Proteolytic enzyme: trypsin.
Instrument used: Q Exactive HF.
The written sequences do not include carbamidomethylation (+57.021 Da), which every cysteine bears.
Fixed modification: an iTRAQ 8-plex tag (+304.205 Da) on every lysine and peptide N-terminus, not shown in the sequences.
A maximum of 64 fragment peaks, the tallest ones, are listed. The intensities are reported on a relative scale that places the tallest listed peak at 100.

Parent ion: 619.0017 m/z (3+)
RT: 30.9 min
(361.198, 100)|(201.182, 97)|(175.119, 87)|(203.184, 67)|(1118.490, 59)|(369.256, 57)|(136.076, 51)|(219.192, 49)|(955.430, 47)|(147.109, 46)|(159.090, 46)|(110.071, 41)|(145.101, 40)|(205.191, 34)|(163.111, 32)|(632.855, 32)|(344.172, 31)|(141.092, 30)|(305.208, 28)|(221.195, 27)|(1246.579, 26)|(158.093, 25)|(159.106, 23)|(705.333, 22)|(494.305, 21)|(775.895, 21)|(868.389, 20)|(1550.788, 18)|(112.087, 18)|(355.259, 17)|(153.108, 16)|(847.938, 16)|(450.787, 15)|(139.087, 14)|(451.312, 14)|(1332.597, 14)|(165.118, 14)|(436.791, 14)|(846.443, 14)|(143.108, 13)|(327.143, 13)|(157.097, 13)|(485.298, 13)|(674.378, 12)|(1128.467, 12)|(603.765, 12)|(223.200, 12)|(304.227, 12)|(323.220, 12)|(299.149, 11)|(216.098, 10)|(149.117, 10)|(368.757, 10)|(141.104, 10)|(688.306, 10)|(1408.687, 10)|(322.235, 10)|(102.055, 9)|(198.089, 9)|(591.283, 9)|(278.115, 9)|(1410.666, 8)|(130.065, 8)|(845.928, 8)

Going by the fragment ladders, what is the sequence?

Precursor record: m/z 619.0017 | charge 3+ | neutral mass 1853.983 Da.

Reading the y ions from the C-terminus, with water plus a proton (19.018) as the start:
y1 175.119: +156.101 = R
y2 361.198: +186.079 = W
y4 591.283: +230.085 = maybe E + T; order not shown
y5 705.333: +114.050 = N
y6 868.389: +163.056 = Y
y7 955.430: +87.041 = S
y8 1118.490: +163.060 = Y
From the last y ion to the intact peptide (MH+): 736.50 = K(+304.21) with the terminal +304.21

These steps get as far as KYSYN<gap 230.085>WR, leaving the gaps open.

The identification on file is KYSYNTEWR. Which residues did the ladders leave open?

230.085 = TE (calculated 230.090)
Its calculated mass is 1853.989 Da, and the precursor gives 1853.983.

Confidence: 99%
Labelled peaks: 102.055 [imm. E]; 112.087 [imm. R-NH3]; 136.076 [imm. Y]; 158.093 [y1-NH3]; 159.090 [imm. W]; 175.119 [y1]; 216.098 [int. NT]; 305.208 [intact tag]; 344.172 [y2-NH3]; 361.198 [y2]; 369.256 [b1++]; 450.787 [b2++]; 485.298 [b3-H2O++]; 494.305 [b3++]; 591.283 [y4]; 632.855 [b5++]; 674.378 [b6-H2O++]; 688.306 [y5-NH3]; 705.333 [y5]; 868.389 [y6]; 955.430 [y7]; 1118.490 [y8]